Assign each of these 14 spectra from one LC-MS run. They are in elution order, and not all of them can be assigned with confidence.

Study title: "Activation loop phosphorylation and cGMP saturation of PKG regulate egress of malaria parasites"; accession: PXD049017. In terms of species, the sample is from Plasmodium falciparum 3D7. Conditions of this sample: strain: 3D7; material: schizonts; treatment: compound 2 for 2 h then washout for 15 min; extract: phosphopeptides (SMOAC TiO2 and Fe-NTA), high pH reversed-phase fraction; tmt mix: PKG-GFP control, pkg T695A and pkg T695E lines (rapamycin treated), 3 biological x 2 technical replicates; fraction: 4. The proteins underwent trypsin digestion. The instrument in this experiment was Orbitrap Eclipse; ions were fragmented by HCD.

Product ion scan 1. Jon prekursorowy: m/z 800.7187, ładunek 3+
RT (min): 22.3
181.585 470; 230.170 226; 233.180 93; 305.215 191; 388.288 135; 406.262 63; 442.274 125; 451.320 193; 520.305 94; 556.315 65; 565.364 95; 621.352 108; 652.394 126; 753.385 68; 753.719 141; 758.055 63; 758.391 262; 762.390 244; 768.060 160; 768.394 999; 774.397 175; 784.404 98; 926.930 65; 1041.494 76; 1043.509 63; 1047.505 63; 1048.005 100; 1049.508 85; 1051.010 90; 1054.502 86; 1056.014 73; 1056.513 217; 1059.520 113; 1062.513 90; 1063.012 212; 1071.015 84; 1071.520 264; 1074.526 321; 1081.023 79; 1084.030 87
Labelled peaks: {"305.215": "whole tag", "406.262": "b1", "451.320": "y1", "520.305": "b2", "565.364": "y2", "621.352": "b3", "652.394": "y3", "768.060": "parent-H3PO4+++"}
Match: (+304.21)-TNTSSRNSSNNNS(+79.97)SNK(+304.21) - less likely, 35%; else (+304.21)-TNTSSRNSS(+79.97)NNNSSNK(+304.21) - less likely, 15%; else (+304.21)-TNTSSRNS(+79.97)SNNNSSNK(+304.21) - less likely, 15%; else (+304.21)-TNTS(+79.97)SRNSSNNNSSNK(+304.21) - less likely, 10%

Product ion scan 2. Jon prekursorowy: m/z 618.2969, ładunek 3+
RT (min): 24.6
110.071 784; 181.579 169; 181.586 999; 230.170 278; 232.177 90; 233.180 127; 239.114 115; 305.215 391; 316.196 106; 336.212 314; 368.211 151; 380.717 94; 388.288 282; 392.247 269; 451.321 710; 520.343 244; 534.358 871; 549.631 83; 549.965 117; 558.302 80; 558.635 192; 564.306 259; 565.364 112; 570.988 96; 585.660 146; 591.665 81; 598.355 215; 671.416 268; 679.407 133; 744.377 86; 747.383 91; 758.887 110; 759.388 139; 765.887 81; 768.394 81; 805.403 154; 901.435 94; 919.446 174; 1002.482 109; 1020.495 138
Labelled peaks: {"110.071": "immonium H", "305.215": "whole tag", "336.212": "y3-CH4SO++", "368.211": "y3++", "392.247": "b1", "451.321": "y1", "534.358": "y2-CH4SO", "598.355": "y2", "671.416": "y3-CH4SO", "805.403": "b5-H3PO4", "919.446": "b6-H3PO4", "1020.495": "b7-H3PO4"}
Match: (+304.21)-STS(+79.97)NENTHM(+15.99)K(+304.21) - about even, 55%; else (+304.21)-ST(+79.97)SNENTHM(+15.99)K(+304.21) - about even, 40%
Source protein: Probable ATP-dependent helicase PF08_0048 (PF08_0048, C0H4W3); Protein's organism: Plasmodium falciparum

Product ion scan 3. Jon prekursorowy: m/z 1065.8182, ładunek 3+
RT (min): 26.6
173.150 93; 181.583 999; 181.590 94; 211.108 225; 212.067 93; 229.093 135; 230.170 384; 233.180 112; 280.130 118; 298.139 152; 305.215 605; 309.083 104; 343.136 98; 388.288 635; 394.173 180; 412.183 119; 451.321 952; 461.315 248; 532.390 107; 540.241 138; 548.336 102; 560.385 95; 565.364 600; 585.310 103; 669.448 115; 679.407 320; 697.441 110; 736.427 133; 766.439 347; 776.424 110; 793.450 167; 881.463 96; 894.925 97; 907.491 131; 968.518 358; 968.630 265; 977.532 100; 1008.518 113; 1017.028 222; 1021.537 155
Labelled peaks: {"305.215": "whole tag", "343.136": "NNN internal", "451.321": "y1", "461.315": "b1", "532.390": "a2", "548.336": "y2-NH3", "560.385": "b2", "565.364": "y2", "669.448": "a3", "679.407": "y3", "697.441": "b3", "766.439": "y4", "881.463": "y5", "894.925": "b13-NH3++", "968.518": "b6-NH3"}
Match: (+304.21)-RVHSNSSNYNNNNNNNS(+79.97)DSNNK(+304.21) - about even, 40%; else (+304.21)-RVHSNSS(+79.97)NYNNNNNNNSDSNNK(+304.21) - less likely, 20%; else (+304.21)-RVHSNS(+79.97)SNYNNNNNNNSDSNNK(+304.21) - less likely, 15%; else (+304.21)-RVHS(+79.97)NSSNYNNNNNNNSDSNNK(+304.21) - less likely, 10%
Source protein: histone acetyltransferase (PF3D7_0823300, Q8IB67); Protein's organism: Plasmodium falciparum

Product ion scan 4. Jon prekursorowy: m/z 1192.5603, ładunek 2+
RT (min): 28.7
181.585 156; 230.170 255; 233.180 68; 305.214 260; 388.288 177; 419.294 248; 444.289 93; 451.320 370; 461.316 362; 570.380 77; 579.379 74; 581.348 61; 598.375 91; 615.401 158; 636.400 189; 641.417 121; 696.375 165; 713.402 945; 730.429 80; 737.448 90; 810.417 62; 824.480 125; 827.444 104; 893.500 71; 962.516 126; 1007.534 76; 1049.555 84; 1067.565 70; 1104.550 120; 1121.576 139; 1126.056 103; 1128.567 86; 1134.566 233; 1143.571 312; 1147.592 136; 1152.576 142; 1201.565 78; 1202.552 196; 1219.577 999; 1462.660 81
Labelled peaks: {"305.214": "whole tag", "451.320": "y1", "461.316": "b1", "570.380": "a2", "579.379": "y2", "581.348": "b2-NH3", "598.375": "b2", "636.400": "y3", "696.375": "b3-NH3", "713.402": "b3", "737.448": "y4", "810.417": "b4-NH3", "824.480": "y5", "827.444": "b4", "893.500": "y6-H3PO4", "1067.565": "y8-H3PO4", "1104.550": "b6", "1143.571": "parent-H3PO4++", "1201.565": "b7-H2O", "1202.552": "b7-NH3", "1219.577": "b7", "1462.660": "b10-H3PO4"}
Match: (+304.21)-RHDNYNDSSS(+79.97)STGQK(+304.21) - more likely than not, 80%; else (+304.21)-RHDNYNDSS(+79.97)SSTGQK(+304.21) - less likely, 10%; else (+304.21)-RHDNYNDS(+79.97)SSSTGQK(+304.21) - less likely, 5%
Source protein: Sphingomyelin phosphodiesterase (PF3D7_1238600, Q8I537); Protein's organism: Plasmodium falciparum

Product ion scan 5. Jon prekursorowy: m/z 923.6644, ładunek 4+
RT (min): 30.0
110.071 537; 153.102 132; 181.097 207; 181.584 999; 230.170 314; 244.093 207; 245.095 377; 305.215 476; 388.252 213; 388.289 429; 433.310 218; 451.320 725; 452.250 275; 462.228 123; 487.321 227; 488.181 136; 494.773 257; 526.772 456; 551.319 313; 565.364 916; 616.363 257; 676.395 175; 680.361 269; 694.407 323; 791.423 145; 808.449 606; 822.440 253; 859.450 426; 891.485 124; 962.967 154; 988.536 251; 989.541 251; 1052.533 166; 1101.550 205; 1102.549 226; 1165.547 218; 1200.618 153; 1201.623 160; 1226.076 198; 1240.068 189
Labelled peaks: {"110.071": "immonium H", "244.093": "QD internal", "245.095": "PM(+15.99) internal", "305.215": "whole tag", "433.310": "y1-H2O", "451.320": "y1", "452.250": "b1", "487.321": "b2-CH4SO", "488.181": "NEPM(+15.99) internal", "494.773": "y6-CH4SO++", "526.772": "y6++", "551.319": "b2", "565.364": "y2", "616.363": "b3-CH4SO", "676.395": "y3-H2O", "680.361": "b3", "694.407": "y3", "791.423": "y4-NH3", "808.449": "y4", "859.450": "b5-CH4SO", "891.485": "y5-CH4SO", "988.536": "y6-CH4SO", "989.541": "y6-CH4SO iso1", "1052.533": "y6", "1101.550": "b8-CH4SO", "1102.549": "b8-CH4SO iso1", "1165.547": "b8", "1200.618": "b9-CH4SO", "1201.623": "b9-CH4SO iso1"}
Match: (+304.21)-M(+15.99)VEQDAGNVHS(+79.97)NNRDQNSNEPM(+15.99)NENK(+304.21) - about even, 50%; else (+304.21)-M(+15.99)VEQDAGNVHSNNRDQNS(+79.97)NEPM(+15.99)NENK(+304.21) - about even, 40%
Source protein: Uncharacterized protein (PF3D7_1014900, Q8IJP6); Protein's organism: Plasmodium falciparum

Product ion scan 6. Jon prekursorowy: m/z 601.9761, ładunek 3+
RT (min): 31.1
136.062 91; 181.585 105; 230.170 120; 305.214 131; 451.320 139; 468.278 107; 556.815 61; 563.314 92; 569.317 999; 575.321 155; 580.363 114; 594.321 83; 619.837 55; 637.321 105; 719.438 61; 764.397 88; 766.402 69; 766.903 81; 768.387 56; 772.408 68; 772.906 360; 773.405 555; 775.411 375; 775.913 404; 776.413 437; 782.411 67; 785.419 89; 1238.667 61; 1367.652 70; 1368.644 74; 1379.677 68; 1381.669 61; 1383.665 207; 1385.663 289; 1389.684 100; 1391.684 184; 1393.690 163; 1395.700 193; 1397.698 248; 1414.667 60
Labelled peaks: {"305.214": "whole tag", "451.320": "y1", "468.278": "b1", "556.815": "y7++", "569.317": "parent-H3PO4+++", "580.363": "y2", "594.321": "b3-H3PO4", "619.837": "y9-H3PO4++", "719.438": "y3-NH3", "768.387": "b5-H3PO4", "1238.667": "y9-H3PO4"}
Match: (+304.21)-YGS(+79.97)SSTTREK(+304.21) - highly likely, 95%
Calculated monoisotopic mass: 1802.9061 Da; Backbone bonds with an ion: 4 of 9; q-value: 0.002; Source protein: Polyadenylate-binding protein-interacting protein 1, putative (PF3D7_1107300, Q8IIS9); Protein's organism: Plasmodium falciparum

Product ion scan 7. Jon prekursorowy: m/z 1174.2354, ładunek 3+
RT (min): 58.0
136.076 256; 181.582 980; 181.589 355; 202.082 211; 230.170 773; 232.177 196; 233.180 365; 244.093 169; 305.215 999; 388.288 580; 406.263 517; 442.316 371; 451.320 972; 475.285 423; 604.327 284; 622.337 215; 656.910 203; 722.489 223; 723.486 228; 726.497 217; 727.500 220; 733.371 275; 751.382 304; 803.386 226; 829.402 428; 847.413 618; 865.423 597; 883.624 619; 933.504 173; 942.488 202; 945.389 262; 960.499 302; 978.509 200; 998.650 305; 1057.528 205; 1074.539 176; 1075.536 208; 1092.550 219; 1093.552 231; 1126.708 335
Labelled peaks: {"136.076": "immonium Y", "202.082": "NS internal", "244.093": "EN internal", "305.215": "whole tag", "406.263": "b1", "442.316": "y2++", "451.320": "y1", "475.285": "b2-H2O", "604.327": "b3-H2O", "622.337": "b3", "656.910": "y6++", "733.371": "b4-H2O", "751.382": "b4", "847.413": "b5-H2O", "865.423": "b5", "883.624": "y2", "960.499": "b6-H2O", "978.509": "b6", "998.650": "y3", "1074.539": "b7-H2O", "1075.536": "b7-H2O iso1", "1092.550": "b7", "1093.552": "b7 iso1", "1126.708": "y4"}
Match: (+304.21)-TSEENINYNS(+79.97)NNSNENSVQDK(+304.21)K(+304.21) - less likely, 35%; else (+304.21)-TSEENINYNSNNS(+79.97)NENSVQDK(+304.21)K(+304.21) - less likely, 30%; else (+304.21)-TSEENINYNSNNSNENS(+79.97)VQDK(+304.21)K(+304.21) - less likely, 20%; else (+304.21)-TSEENINY(+79.97)NSNNSNENSVQDK(+304.21)K(+304.21) - less likely, 5%
Source protein: RNA-binding protein musashi, putative (PF3D7_0916700, Q8I2Y5); Protein's organism: Plasmodium falciparum

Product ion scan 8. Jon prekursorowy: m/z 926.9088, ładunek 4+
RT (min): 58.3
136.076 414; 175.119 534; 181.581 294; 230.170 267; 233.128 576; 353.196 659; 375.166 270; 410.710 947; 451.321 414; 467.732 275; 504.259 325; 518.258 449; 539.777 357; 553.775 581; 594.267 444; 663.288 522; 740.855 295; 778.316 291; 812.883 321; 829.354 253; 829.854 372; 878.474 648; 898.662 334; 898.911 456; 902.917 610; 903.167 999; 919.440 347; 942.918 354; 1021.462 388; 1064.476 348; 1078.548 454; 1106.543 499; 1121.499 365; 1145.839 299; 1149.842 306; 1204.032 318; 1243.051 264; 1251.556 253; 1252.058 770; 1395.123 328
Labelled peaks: {"136.076": "immonium Y", "175.119": "y1", "353.196": "b3++", "375.166": "PYN internal", "594.267": "y5", "663.288": "y6-H3PO4", "778.316": "y7-H3PO4", "829.354": "y15-H3PO4++", "829.854": "y15-H3PO4++ iso1", "942.918": "y17-H3PO4++", "1064.476": "y20-H3PO4++", "1121.499": "y21-H3PO4++", "1251.556": "y23-H3PO4++"}
Match: (+304.21)-REDNNTAPYNSGVNLSSSSNFRNDS(+79.97)SSNMR - more likely than not, 70%; else (+304.21)-REDNNTAPYNSGVNLSSSSNFRNDSS(+79.97)SNMR - less likely, 5%; else (+304.21)-REDNNTAPYNSGVNLSSSSNFRNDSSS(+79.97)NMR - less likely, 5%
Source protein: RNA-binding protein, putative (PF3D7_1110400, Q8IIQ7); Protein's organism: Plasmodium falciparum

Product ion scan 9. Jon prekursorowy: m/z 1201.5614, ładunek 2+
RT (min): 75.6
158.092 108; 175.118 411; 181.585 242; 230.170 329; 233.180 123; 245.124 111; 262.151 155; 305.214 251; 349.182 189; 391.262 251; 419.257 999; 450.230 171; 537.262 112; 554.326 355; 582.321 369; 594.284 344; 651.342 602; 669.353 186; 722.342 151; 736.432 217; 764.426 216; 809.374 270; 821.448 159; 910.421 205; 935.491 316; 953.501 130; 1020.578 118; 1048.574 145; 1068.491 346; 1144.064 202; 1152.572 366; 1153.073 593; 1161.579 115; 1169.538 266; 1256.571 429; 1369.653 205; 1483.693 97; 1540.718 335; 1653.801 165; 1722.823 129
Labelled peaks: {"158.092": "y1-NH3", "175.118": "y1", "245.124": "y2-NH3", "262.151": "y2", "305.214": "whole tag", "349.182": "y3", "391.262": "a1", "419.257": "b1", "450.230": "y4", "537.262": "y5", "554.326": "a2", "582.321": "b2", "594.284": "y6", "651.342": "b3-H3PO4", "722.342": "y7", "764.426": "b4-H3PO4", "809.374": "y8", "821.448": "b5-H3PO4", "910.421": "y9", "935.491": "b6-H3PO4", "1048.574": "b7-H3PO4", "1068.491": "y11", "1152.572": "parent-H3PO4++", "1153.073": "parent-H3PO4++ iso1", "1169.538": "y12", "1256.571": "y13", "1369.653": "y14", "1483.693": "y15", "1540.718": "y16", "1653.801": "y17", "1722.823": "y18-H3PO4"}
Match: (+304.21)-NYS(+79.97)LGNLSTGTTSQGSTSSR - almost certain, 99%
Calculated monoisotopic mass: 2401.1083 Da; Backbone bonds with an ion: 18 of 19; Source protein: Uncharacterized protein (PF3D7_0702500, Q8IC42); Protein's organism: Plasmodium falciparum

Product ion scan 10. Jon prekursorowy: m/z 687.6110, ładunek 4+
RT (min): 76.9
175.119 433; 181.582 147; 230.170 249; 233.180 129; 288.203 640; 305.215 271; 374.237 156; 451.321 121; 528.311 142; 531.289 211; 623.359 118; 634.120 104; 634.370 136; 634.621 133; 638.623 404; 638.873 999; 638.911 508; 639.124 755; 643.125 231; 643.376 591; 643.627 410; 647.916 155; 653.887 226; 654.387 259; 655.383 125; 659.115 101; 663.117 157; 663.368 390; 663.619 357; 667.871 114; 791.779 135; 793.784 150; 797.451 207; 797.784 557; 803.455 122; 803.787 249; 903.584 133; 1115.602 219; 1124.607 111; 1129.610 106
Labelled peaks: {"175.119": "y1", "288.203": "y2", "305.215": "whole tag", "528.311": "b3-H3PO4", "531.289": "y4", "653.887": "y8++", "654.387": "y8++ iso1", "663.117": "parent-H3PO4++++", "663.368": "parent-H3PO4++++ iso1", "663.619": "parent-H3PO4++++ iso2", "1124.607": "y14-H3PO4++"}
Match: (+304.21)-PGS(+79.97)TK(+304.21)S(+79.97)DTK(+304.21)LENEIR - about even, 55%; else (+304.21)-PGS(+79.97)T(+79.97)K(+304.21)SDTK(+304.21)LENEIR - less likely, 25%
Source protein: DNA/RNA-binding protein ALBA2 (ALBA2, Q8IDN4); Protein's organism: Plasmodium falciparum

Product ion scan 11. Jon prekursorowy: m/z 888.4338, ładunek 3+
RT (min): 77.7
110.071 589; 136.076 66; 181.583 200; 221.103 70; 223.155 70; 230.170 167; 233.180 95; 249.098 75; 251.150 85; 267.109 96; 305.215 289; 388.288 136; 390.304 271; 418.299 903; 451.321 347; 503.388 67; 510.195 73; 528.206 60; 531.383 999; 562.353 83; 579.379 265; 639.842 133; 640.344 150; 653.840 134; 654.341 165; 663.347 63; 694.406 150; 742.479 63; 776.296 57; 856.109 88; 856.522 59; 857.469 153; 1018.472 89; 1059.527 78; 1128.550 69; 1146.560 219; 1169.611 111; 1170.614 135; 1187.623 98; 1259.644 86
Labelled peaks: {"110.071": "immonium H", "136.076": "immonium Y", "223.155": "HL-CO internal", "249.098": "EH-H2O internal", "251.150": "HL internal", "267.109": "EH internal", "305.215": "whole tag", "390.304": "a1", "418.299": "b1", "451.321": "y1", "503.388": "a2", "531.383": "b2", "562.353": "y2-NH3", "579.379": "y2", "653.840": "b9-H3PO4++", "654.341": "b9-H3PO4++ iso1", "694.406": "y3", "742.479": "b4", "856.522": "b5", "857.469": "y4", "1059.527": "y6", "1128.550": "y7-H2O", "1146.560": "y7", "1169.611": "b8-H3PO4", "1170.614": "b8-H3PO4 iso1", "1259.644": "y8"}
Match: (+304.21)-IIPNNS(+79.97)DEHLSSDYDQK(+304.21) - almost certain, 99%
Calculated monoisotopic mass: 2662.2773 Da; Backbone bonds with an ion: 11 of 16; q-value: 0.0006; Source protein: Basal complex protein BCP1 (PF3D7_1436200, Q8ILA2); Protein's organism: Plasmodium falciparum

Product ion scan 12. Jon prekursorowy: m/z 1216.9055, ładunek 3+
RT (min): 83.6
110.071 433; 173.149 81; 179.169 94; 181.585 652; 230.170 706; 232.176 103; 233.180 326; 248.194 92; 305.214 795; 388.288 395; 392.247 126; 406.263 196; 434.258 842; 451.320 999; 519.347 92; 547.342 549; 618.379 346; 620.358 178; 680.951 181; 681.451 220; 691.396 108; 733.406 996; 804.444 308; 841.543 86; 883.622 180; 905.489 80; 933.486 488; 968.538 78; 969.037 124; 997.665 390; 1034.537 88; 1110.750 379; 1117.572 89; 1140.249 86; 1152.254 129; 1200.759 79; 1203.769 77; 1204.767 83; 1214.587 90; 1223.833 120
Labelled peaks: {"110.071": "immonium H", "305.214": "whole tag", "406.263": "a1", "434.258": "b1", "451.320": "y1", "519.347": "a2", "547.342": "b2", "618.379": "b3", "680.951": "y6++", "681.451": "y6++ iso1", "733.406": "b4", "804.444": "b5", "883.622": "y2", "905.489": "a6", "933.486": "b6", "968.538": "y11++", "969.037": "y11++ iso1", "997.665": "y3", "1034.537": "b7", "1110.750": "y4", "1117.572": "b8-H2O", "1223.833": "y5"}
Match: (+304.21)-ELADAETTDT(+79.97)S(+79.97)DSEDEDHIINK(+304.21)K(+304.21) - less likely, 35%; else (+304.21)-ELADAETT(+79.97)DTS(+79.97)DSEDEDHIINK(+304.21)K(+304.21) - less likely, 20%; else (+304.21)-ELADAETT(+79.97)DT(+79.97)SDSEDEDHIINK(+304.21)K(+304.21) - less likely, 15%; else (+304.21)-ELADAETTDTS(+79.97)DS(+79.97)EDEDHIINK(+304.21)K(+304.21) - less likely, 10%

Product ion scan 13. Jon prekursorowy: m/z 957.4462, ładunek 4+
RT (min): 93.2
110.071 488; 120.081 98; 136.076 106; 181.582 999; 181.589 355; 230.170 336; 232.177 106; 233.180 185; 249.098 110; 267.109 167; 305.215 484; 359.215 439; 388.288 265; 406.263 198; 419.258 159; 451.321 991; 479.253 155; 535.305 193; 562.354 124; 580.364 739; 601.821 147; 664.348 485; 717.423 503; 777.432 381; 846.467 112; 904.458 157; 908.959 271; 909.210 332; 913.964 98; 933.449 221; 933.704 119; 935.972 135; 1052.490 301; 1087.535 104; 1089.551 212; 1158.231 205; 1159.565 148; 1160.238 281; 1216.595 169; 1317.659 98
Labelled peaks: {"110.071": "immonium H", "120.081": "immonium F", "249.098": "EH-H2O internal", "267.109": "EH internal", "305.215": "whole tag", "359.215": "y3++", "406.263": "b1", "451.321": "y1", "479.253": "y5-NH3++", "535.305": "b2", "562.354": "y2-H2O", "580.364": "y2", "601.821": "y7++", "664.348": "b3", "717.423": "y3", "777.432": "b4", "846.467": "y4", "935.972": "b11-H3PO4++", "1052.490": "b6", "1089.551": "y6", "1317.659": "y8"}
Match: (+304.21)-TEEIC(+57.02)DTTK(+304.21)S(+79.97)DNS(+79.97)FLDIDQEHEK(+304.21) - about even, 45%; else (+304.21)-TEEIC(+57.02)DTT(+79.97)K(+304.21)SDNS(+79.97)FLDIDQEHEK(+304.21) - less likely, 25%; else (+304.21)-TEEIC(+57.02)DT(+79.97)TK(+304.21)SDNS(+79.97)FLDIDQEHEK(+304.21) - less likely, 20%
Source protein: Uncharacterized protein (PF3D7_0507800, Q8I425); Protein's organism: Plasmodium falciparum

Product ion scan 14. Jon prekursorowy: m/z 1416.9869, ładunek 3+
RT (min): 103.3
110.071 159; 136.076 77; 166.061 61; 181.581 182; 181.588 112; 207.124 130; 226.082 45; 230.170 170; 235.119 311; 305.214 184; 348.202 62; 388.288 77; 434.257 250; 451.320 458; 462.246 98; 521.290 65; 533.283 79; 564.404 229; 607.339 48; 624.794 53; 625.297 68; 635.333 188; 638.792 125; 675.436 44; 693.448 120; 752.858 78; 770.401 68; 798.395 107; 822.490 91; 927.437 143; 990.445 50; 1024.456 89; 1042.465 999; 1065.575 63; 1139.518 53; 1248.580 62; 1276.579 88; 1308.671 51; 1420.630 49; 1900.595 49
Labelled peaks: {"110.071": "immonium H", "136.076": "immonium Y", "207.124": "PH-CO internal", "235.119": "PH internal", "305.214": "whole tag", "348.202": "PHL internal", "434.257": "b1", "451.320": "y1", "462.246": "PHLN internal", "521.290": "b2", "533.283": "PHLNA internal", "564.404": "y2", "607.339": "a3", "635.333": "b3", "638.792": "b8++", "675.436": "y3-H2O", "693.448": "y3", "770.401": "a4", "798.395": "b4", "822.490": "y4", "927.437": "b5", "1024.456": "b6-H2O", "1042.465": "b6", "1065.575": "y6", "1139.518": "b7", "1248.580": "a8", "1276.579": "b8"}
Match: (+304.21)-ESNYEDPHLNAC(+57.02)LS(+79.97)DSNIDGVNINQNEEELK(+304.21) - about even, 45%; else (+304.21)-ESNYEDPHLNAC(+57.02)LSDS(+79.97)NIDGVNINQNEEELK(+304.21) - about even, 45%
Source protein: Uncharacterized protein (PF3D7_0822900, Q8IB63); Protein's organism: Plasmodium falciparum